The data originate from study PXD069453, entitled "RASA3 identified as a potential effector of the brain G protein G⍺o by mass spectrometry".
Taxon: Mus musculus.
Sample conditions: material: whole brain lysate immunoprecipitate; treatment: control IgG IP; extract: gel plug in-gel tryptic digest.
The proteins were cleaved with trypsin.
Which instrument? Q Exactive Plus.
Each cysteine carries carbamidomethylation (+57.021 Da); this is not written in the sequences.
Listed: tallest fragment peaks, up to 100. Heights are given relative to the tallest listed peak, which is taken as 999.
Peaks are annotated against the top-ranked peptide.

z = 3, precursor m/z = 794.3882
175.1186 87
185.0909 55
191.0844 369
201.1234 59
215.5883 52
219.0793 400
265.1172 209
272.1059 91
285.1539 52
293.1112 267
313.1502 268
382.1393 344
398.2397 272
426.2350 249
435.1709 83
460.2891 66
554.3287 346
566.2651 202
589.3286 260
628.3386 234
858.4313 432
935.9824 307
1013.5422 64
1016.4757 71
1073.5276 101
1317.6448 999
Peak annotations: {"y1": 175.1186, "a2": 191.0844, "b2": 219.0793, "internal-YE-CO": 265.1172, "internal-YE": 293.1112, "internal-PGSA": 313.1502, "b3": 382.1393, "internal-PGSAL": 426.2350, "y4": 460.2891, "internal-PGSALK": 554.3287, "y5": 589.3286, "y8": 858.4313, "y19^2": 935.9824, "y11": 1073.5276, "y13": 1317.6448}
Hits:
1. SMYEPGSALKPFGGTPGDELATR - probable
Modified residues: none
Calculated mass: 2380.1369 Da
Precursor error: +2.5 ppm
Bonds covered: 9 of 22
Species: Mus musculus
Observed mass: 2380.143 Da
Peptide ends: one end was not made by the enzyme